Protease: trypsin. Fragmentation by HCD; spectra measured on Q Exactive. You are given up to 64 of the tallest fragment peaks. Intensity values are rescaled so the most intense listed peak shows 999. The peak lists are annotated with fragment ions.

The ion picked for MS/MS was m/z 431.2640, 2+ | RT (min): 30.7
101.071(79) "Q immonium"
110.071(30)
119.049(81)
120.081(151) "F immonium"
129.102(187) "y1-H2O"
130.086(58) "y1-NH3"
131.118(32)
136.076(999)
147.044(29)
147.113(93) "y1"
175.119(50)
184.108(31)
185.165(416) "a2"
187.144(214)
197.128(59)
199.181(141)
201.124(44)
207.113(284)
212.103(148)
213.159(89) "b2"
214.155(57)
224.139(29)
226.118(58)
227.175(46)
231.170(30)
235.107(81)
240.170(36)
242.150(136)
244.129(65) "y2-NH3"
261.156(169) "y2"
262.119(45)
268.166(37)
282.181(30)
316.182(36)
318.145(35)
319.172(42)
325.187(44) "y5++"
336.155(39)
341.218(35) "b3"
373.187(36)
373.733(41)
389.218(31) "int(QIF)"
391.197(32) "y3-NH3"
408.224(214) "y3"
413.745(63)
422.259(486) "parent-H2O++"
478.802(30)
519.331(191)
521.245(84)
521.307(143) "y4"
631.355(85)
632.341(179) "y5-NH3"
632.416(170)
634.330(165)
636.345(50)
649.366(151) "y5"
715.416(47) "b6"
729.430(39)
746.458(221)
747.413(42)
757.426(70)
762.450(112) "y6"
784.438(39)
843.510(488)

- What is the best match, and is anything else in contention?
  VLQIFNK [99%]

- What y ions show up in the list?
  y1, y2, y3, y4, y5 and y6.